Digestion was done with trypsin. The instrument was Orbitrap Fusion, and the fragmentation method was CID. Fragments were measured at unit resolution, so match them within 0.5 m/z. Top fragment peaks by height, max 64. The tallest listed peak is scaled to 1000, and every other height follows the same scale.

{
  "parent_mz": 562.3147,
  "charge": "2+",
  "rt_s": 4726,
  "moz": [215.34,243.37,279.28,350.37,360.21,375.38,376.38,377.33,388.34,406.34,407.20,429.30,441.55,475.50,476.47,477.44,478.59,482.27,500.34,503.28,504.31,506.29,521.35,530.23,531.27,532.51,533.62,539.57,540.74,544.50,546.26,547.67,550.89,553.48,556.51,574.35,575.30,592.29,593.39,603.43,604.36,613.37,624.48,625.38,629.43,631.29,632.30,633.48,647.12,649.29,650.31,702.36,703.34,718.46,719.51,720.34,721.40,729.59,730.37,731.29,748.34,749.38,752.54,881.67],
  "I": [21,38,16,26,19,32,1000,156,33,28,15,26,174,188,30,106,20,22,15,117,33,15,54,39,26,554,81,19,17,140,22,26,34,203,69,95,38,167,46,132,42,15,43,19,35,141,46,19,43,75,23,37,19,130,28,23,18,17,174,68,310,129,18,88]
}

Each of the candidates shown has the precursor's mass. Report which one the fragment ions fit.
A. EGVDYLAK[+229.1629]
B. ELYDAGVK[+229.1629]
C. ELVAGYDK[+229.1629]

(B)

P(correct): 0.99
Fragment matches: {"215.34": "a2", "243.37": "b2", "376.38": "y1", "377.33": "y1 isotope", "388.34": "b3-H2O", "406.34": "b3", "441.55": "y6^2", "475.50": "y2", "476.47": "y2 isotope", "503.28": "b4-H2O", "504.31": "b4-H2O isotope", "521.35": "b4", "532.51": "y3", "533.62": "y3 isotope", "553.48": "precursor-H2O^2", "574.35": "b5-H2O", "575.30": "b5-H2O isotope", "592.29": "b5", "593.39": "b5 isotope", "603.43": "y4", "604.36": "y4 isotope", "631.29": "b6-H2O", "632.30": "b6-H2O isotope", "649.29": "b6", "650.31": "b6 isotope", "718.46": "y5", "719.51": "y5 isotope", "730.37": "b7-H2O", "731.29": "b7-H2O isotope", "748.34": "b7", "749.38": "b7 isotope", "881.67": "y6"}